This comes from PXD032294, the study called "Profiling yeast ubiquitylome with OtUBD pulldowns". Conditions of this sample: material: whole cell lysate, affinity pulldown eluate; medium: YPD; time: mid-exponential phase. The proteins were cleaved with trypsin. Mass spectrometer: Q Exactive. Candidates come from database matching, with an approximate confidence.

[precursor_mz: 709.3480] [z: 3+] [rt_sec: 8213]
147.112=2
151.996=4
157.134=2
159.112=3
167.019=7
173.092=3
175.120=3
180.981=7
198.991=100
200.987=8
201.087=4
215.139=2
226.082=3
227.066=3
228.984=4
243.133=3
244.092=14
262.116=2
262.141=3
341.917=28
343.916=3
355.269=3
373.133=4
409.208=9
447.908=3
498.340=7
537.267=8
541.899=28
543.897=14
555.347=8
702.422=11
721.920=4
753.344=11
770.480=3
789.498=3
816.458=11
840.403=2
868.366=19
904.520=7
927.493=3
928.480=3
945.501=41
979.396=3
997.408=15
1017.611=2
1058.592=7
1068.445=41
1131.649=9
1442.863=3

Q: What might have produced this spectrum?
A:
  KLIEAFNEIAEDSEQFDK | 0.99

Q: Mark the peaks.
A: y9 = 1068.445 | b8 = 945.501 | y7 = 868.366 | y8 = 997.408 | internal NE = 244.092 | b6 = 702.422 | b7 = 816.458 | y6 = 753.344 | y3 = 409.208 | b5 = 555.347 | y4 = 537.267 | b9 = 1058.592 | internal EA = 201.087 | internal EA-CO = 173.092 | y2 = 262.141 | internal NE-H2O = 226.082 | b8-NH3 = 928.480 | y8-H2O = 979.396 | b8-H2O = 927.493 | internal IE = 243.133 | b3 = 355.269 | internal FN = 262.116 | internal IE-CO = 215.139 | y1 = 147.112

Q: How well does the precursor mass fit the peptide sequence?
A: Theory gives m/z 709.3478; the error is then +0.3 ppm.

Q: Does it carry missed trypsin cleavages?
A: 1 altogether: after K1.